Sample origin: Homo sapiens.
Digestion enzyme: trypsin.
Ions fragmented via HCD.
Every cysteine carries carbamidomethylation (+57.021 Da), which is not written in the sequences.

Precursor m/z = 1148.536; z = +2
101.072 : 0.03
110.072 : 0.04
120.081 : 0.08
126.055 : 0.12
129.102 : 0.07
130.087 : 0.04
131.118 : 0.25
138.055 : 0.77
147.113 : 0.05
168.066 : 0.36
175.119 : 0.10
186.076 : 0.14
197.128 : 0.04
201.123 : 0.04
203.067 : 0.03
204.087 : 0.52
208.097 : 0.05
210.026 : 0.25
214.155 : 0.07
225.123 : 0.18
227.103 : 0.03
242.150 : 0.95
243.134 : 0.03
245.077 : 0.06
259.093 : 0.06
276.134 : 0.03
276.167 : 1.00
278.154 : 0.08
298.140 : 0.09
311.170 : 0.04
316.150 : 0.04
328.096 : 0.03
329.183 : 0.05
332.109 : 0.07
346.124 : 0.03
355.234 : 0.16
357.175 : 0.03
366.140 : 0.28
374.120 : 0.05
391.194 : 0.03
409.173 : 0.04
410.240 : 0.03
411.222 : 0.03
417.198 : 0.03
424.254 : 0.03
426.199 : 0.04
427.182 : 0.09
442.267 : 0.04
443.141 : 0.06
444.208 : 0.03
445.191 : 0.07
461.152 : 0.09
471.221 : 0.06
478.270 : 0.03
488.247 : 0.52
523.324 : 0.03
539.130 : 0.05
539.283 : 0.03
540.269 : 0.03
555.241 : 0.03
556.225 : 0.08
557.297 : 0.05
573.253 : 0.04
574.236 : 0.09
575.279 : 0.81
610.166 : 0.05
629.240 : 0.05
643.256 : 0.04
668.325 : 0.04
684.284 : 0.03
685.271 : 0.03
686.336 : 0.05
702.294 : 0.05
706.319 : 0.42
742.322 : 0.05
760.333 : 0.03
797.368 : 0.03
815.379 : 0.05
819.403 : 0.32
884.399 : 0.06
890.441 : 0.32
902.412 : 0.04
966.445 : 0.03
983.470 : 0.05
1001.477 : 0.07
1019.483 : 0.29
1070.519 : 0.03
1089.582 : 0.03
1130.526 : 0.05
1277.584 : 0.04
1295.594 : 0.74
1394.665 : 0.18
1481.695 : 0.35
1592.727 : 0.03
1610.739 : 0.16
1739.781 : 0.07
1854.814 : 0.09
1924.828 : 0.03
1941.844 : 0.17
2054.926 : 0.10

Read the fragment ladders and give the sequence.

With m/z 1148.536 and charge 2+, the precursor has a neutral mass of 2295.057 Da.

From the C-terminus, the y series, with water plus one proton (19.018) as its origin:
y1 175.119: +156.101 = R
y2 276.167: +101.048 = T
y3 391.194: +115.027 = D
y4 488.247: +97.053 = P
y5 575.279: +87.032 = S
y6 706.319: +131.040 = M
y7 819.403: +113.084 = L/I
y8 890.441: +71.038 = A
y9 1019.483: +129.042 = E
y11 1295.594: +276.111 = possibly E + F
y12 1394.665: +99.071 = V
y13 1481.695: +87.030 = S
y14 1610.739: +129.044 = E
y15 1739.781: +129.042 = E
y16 1854.814: +115.033 = D
y17 1941.844: +87.030 = S
y18 2054.926: +113.082 = L/I
Last y ion to MH+: 241.14 = possibly L/I + Q

b series from the N-terminal end, starting value H+ (1.007):
b2 242.150: +241.143 = possibly L/I + Q
b3 355.234: +113.084 = L/I
b4 442.267: +87.033 = S
b5 557.297: +115.030 = D
b6 686.336: +129.039 = E
b7 815.379: +129.043 = E
b8 902.412: +87.033 = S
b9 1001.477: +99.065 = V
b11 1277.584: +276.107 = possibly E + F

Partial sequence: <gap 241.143>LSDEESV<gap 276.107>EALMSPDTR. Mass does not tell L from I, so L stands for either.

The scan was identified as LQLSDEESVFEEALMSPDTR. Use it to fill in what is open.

LQ accounts for the 241.143 gap (calc. 241.143).
FE accounts for the 276.107 gap (calc. 276.111).
Calculated mass 2295.058 Da; observed 2295.057 Da.

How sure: confident
Ions assigned: 101.072: Q immonium, 120.081: F immonium, 175.119: y1, 201.123: LS internal, 203.067: SD internal, 214.155: a2, 225.123: b2-NH3, 242.150: b2, 245.077: DE internal, 259.093: EE internal, 276.167: y2, 298.140: LSD-H2O internal, 311.170: QLS-H2O internal, 316.150: LSD internal, 329.183: QLS internal, 332.109: SDE internal, 346.124: EES internal, 355.234: b3, 374.120: DEE internal, 391.194: y3, 424.254: b4-H2O, 442.267: b4, 444.208: QLSD internal, 445.191: LSDE internal, 461.152: SDEE internal, 471.221: y4-NH3, 488.247: y4, 539.283: b5-H2O, 540.269: b5-NH3, 557.297: b5, 575.279: y5, 668.325: b6-H2O, 686.336: b6, 706.319: y6, 797.368: b7-H2O, 815.379: b7, 819.403: y7, 884.399: b8-H2O, 890.441: y8, 902.412: b8, 983.470: b9-H2O, 1001.477: b9, 1019.483: y9, 1277.584: b11, 1295.594: y11, 1394.665: y12, 1481.695: y13, 1592.727: y14-H2O, 1610.739: y14, 1739.781: y15, 1854.814: y16, 1924.828: y17-NH3, 1941.844: y17, 2054.926: y18